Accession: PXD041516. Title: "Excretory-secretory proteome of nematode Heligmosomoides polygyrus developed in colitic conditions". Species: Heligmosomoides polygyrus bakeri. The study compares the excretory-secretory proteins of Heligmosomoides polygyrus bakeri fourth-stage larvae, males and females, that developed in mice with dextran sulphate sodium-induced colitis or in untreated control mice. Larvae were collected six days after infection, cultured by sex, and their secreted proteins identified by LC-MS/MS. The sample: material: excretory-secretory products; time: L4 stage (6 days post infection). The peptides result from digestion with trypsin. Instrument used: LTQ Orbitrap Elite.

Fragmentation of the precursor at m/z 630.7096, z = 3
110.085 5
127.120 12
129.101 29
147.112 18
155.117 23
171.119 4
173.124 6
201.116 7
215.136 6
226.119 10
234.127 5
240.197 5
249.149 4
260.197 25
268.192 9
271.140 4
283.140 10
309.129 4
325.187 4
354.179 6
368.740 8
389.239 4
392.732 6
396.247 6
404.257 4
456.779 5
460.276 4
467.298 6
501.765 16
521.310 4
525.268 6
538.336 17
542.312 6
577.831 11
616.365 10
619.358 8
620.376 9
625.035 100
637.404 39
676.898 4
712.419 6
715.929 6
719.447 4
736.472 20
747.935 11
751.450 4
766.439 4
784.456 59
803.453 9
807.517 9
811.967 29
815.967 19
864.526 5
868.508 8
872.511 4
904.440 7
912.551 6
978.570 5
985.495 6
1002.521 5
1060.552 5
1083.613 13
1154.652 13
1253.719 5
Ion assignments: y1 at 147.112, y2 at 260.197, y3 at 389.239, y4 at 460.276, y7 at 784.456, y7^2+ at 392.732, y8 at 912.551, y8^2+ at 456.779, y10 at 1083.613, y10^2+ at 542.312, y11 at 1154.652, y11^2+ at 577.831, y12 at 1253.719, y13^2+ at 676.898, y14^2+ at 712.419, y15^2+ at 747.935, y16^2+ at 811.967, y17^2+ at 868.508, b1 at 155.117, b4 at 467.298, b5 at 538.336, b6 at 637.404, b7 at 736.472, b7^2+ at 368.740, b8^2+ at 404.257, b9 at 864.526, b10 at 978.570, b14^2+ at 715.929, b15^2+ at 751.450, b16^2+ at 815.967, b17^2+ at 872.511, y1-H2O at 129.101, y7-H2O at 766.439, y16-NH3^2+ at 803.453, b5-NH3 at 521.310, b6-NH3 at 620.376, b7-NH3 at 719.447, prec-NH3^3+ at 625.035, QAA internal at 271.140, PNL internal at 325.187, PNLAE internal at 525.268
Ranked matches:
  [+26.0157]-KIQAAVVAGNKPNLAELK - 0.90
Mods: an acetaldehyde adduct on the N-terminus
Theoretical neutral mass: 1889.1098 Da
Error: -1.5 ppm
Explained intensity: 78%
Backbone bonds with an ion: 15 of 17
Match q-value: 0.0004
Taxon: Heligmosomoides polygyrus
Measured neutral mass: 1889.107 Da
Residues whose order the peaks leave open: P12-L14